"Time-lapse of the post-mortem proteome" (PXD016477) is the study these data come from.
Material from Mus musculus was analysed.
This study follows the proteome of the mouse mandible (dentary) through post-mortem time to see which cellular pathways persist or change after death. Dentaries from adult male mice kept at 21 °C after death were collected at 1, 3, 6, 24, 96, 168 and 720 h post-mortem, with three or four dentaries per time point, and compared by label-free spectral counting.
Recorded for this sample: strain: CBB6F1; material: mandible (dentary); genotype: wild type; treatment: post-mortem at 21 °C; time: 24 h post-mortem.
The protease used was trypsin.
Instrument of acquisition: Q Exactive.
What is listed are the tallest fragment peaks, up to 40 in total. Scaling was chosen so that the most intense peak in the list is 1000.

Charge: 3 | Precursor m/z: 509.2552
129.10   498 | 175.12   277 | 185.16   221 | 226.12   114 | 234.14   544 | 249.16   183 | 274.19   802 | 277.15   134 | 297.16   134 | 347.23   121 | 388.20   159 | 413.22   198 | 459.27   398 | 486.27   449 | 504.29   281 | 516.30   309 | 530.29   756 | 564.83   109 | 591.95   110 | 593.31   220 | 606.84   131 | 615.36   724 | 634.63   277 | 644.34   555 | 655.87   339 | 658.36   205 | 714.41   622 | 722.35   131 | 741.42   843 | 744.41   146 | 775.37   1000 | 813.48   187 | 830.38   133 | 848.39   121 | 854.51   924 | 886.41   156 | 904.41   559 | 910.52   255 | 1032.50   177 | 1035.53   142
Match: KFAM(+15.99)KEMGTPDVR (confidence 99%)
Matched intensity: 30%
Protein: Large ribosomal subunit protein eL31 (Rpl31, P62900)
Residues: 51-63
Organism: Mus musculus
Neutral mass: 1524.744 Da
Order not fixed by the main ion series: K1-M4, G8-T9, P10-D11
Peak identities:
175.12: y1 +R
274.19: y2 +V
486.27: y4 +PD
644.34: y6 +GT
775.37: y7 +M
388.20: y7++
904.41: y8 +E
1032.50: y9 +K
886.41: y8-H2O